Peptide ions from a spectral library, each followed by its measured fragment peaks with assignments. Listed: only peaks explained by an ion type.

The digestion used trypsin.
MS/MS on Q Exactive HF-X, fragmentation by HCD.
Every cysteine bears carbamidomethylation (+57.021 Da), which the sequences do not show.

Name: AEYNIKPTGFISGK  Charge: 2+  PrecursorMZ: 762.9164
129.104 66 y(1)-H2O
136.078 67 imm. Y
147.115 35 y(1)
201.090 38 b(2)
204.138 46 y(2)
291.170 48 y(3)
478.197 36 b(4)
591.286 25 b(5)
662.878 35 y(12)++
806.452 100 y(8)
934.549 50 y(9)
Probability correct: 99%

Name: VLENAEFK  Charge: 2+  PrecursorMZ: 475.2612
102.057 10 imm. E
129.104 39 y(1)-H2O
130.088 22 y(1)-NH3
147.115 48 y(1)
185.168 100 a(2)
213.163 29 b(2)
294.186 32 y(2)
297.123 9 int(ENA-H2O)
315.133 9 int(ENA)
494.269 9 y(4)
608.312 27 y(5)
719.345 13 y(6)-H2O
737.356 69 y(6)
850.442 33 y(7)
Probability correct: 99%

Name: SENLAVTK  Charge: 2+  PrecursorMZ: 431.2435
102.057 6 imm. E
129.104 15 y(1)-H2O
130.088 9 y(1)-NH3
147.115 19 y(1)
189.090 100 a(2)
200.142 8 int(NL-CO)
217.085 54 b(2)
228.138 19 int(NL)
230.153 7 y(2)-H2O
248.164 37 y(2)
299.176 26 int(NLA)
331.129 11 b(3)
347.234 21 y(3)
398.247 8 int(NLAV)
418.273 34 y(4)
531.358 18 y(5)
628.377 13 y(6)-NH3
645.403 71 y(6)
756.436 6 y(7)-H2O
774.445 5 y(7)
Probability correct: 99%

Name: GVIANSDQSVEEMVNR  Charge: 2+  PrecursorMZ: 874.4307
104.055 11 imm. M
129.104 22 a(2)
157.100 19 b(2)
157.136 7 int(IA-CO)
175.122 20 y(1)
185.131 13 int(IA)
186.090 10 int(AN)
202.086 8 int(NS)
270.185 100 b(3)
289.166 46 y(2)
299.175 13 int(IAN)
313.228 9 a(4)
341.223 27 b(4)
388.236 28 y(3)
438.242 9 b(5)-NH3
519.279 37 y(4)
525.280 8 b(6)-NH3
648.323 34 y(5)
777.367 66 y(6)
876.436 33 y(7)
963.470 62 y(8)
1074.504 12 y(9)-NH3
1091.531 34 y(9)
1206.558 39 y(10)
1293.593 59 y(11)
1390.610 14 y(12)-NH3
1407.637 58 y(12)
1461.655 10 y(13)-NH3
1478.673 39 y(13)
Probability correct: 99%